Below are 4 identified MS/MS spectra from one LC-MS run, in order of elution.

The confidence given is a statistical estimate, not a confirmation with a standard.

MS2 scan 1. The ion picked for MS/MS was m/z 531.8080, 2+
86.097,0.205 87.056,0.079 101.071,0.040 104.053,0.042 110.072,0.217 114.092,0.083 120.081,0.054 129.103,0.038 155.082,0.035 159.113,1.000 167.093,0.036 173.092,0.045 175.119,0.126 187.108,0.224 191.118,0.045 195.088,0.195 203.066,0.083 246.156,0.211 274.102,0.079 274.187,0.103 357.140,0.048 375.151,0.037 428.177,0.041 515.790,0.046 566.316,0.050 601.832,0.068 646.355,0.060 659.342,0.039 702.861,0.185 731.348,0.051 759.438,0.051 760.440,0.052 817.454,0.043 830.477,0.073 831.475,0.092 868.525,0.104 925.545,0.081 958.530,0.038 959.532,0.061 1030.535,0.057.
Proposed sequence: HGPIALLDAR, fairly confident, 90%
Elemental formula: C47H79N15O13
Share of listed intensity explained: 29%
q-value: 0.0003
Precursor neutral mass: 1061.601 Da
Fragment assignments:
86.10	imm L/I
110.07	imm H
167.09	a2
175.12	y1
195.09	b2
246.16	y2
817.45	b8
868.53	y8
925.55	y9
Probable second peptide in the scan: SVSDATAQAIDKEVR/3 at m/z 530.61, with b2 187.11, y2 274.19, y5 646.36, y6 759.44, y7 830.48, y8 958.53

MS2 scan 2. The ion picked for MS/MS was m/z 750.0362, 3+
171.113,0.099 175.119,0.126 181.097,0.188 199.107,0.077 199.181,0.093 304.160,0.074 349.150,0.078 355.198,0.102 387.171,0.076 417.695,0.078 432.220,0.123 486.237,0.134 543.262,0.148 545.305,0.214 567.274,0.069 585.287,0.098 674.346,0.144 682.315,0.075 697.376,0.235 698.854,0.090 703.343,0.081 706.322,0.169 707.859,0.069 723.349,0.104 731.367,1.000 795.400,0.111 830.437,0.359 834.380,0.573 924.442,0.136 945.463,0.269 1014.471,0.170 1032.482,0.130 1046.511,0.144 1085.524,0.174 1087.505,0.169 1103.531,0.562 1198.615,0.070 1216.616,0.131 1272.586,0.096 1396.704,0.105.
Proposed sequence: MPSAVGYQPTLGTDVGELQER, confident, 98%
Elemental formula: C96H154N26O34S
Share of listed intensity explained: 82%
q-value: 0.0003
Precursor neutral mass: 2247.087 Da
Fragment assignments:
171.11	internal-AV
175.12	y1
181.10	internal-PT-H2O
199.11	internal-PT
304.16	y2
349.15	internal-GYQ
355.20	internal-PSAV
387.17	b4
432.22	y3
486.24	b5
543.26	b6
545.31	y4
585.29	internal-PTLGTD
674.35	y5
698.85	y13-H2O(2+)
706.32	b7
707.86	y13(2+)
731.37	y6
830.44	y7
834.38	b8
945.46	y8
1014.47	b10-H2O
1032.48	b10
1046.51	y9
1085.52	y10-H2O
1103.53	y10
1198.62	y11-H2O
1216.62	y11
1396.70	y13-H2O

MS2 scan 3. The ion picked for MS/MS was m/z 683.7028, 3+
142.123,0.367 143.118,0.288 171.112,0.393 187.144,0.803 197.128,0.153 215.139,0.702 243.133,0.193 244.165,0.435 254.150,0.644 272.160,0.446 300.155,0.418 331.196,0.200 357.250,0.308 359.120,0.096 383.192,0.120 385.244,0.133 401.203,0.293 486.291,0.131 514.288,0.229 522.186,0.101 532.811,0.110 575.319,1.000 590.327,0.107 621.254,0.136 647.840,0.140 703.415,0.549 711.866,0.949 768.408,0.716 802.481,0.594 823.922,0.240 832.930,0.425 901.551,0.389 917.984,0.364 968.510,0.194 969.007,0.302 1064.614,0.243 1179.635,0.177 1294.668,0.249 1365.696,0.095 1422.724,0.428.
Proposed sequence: ITGLELGADDYVVKPFSPK, confident, 99%
Elemental formula: C95H149N21O29
Share of listed intensity explained: 95%
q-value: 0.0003
Precursor neutral mass: 2048.087 Da
Fragment assignments:
143.12	internal-GL-CO
171.11	internal-GL
187.14	a2
197.13	b2-H2O
215.14	b2
243.13	internal-LE
244.17	y2
254.15	b3-H2O
272.16	b3
300.16	internal-GLE
331.20	y3
357.25	a4
359.12	internal-GADD
385.24	b4
401.20	internal-TGLE
486.29	a5
514.29	b5
532.81	y9(2+)
575.32	y5
590.33	y10(2+)
647.84	y11(2+)
703.42	y6
711.87	y13(2+)
768.41	y14(2+)
802.48	y7
823.92	y15-H2O(2+)
832.93	y15(2+)
901.55	y8
917.98	y17(2+)
968.51	y18(2+)
969.01	y18(2+) iso1
1064.61	y9
1179.64	y10
1294.67	y11
1365.70	y12
1422.72	y13

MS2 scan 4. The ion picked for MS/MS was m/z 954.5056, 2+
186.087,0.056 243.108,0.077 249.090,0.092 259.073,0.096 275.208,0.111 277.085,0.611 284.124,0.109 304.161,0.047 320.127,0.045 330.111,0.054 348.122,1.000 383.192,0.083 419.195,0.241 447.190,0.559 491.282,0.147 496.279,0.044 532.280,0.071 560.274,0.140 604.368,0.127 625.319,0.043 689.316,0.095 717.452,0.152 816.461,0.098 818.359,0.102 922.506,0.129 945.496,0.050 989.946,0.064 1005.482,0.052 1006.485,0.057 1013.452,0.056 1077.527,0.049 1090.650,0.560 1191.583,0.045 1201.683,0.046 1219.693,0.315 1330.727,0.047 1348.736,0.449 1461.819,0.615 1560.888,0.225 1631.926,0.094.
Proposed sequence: M[Oxidation]EAVLEEPYILLTDKK, confident, 99%
Elemental formula: C86H142N18O28S
Share of listed intensity explained: 93%
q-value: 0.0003
Precursor neutral mass: 1906.997 Da
Fragment assignments:
249.09	a2
259.07	b2-H2O
275.21	y2
277.09	b2
284.12	b3-CH4SO
320.13	a3
330.11	b3-H2O
348.12	b3
383.19	b4-CH4SO
419.20	a4
447.19	b4
491.28	y4
496.28	b5-CH4SO
532.28	a5
560.27	b5
604.37	y5
625.32	b6-CH4SO
689.32	b6
717.45	y6
816.46	y14(2+)
818.36	b7
922.51	p-CH4SO(2+)
945.50	p-H2O(2+)
1090.65	y9
1201.68	y10-H2O
1219.69	y10
1330.73	y11-H2O
1348.74	y11
1461.82	y12
1560.89	y13
1631.93	y14

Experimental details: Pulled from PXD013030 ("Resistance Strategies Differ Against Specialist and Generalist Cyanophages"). Experimental condition: organism: Synechococcus; treatment: cyanophage infection. For digestion, trypsin was used. The fragmentation method was HCD, and the measurements were made on Q Exactive.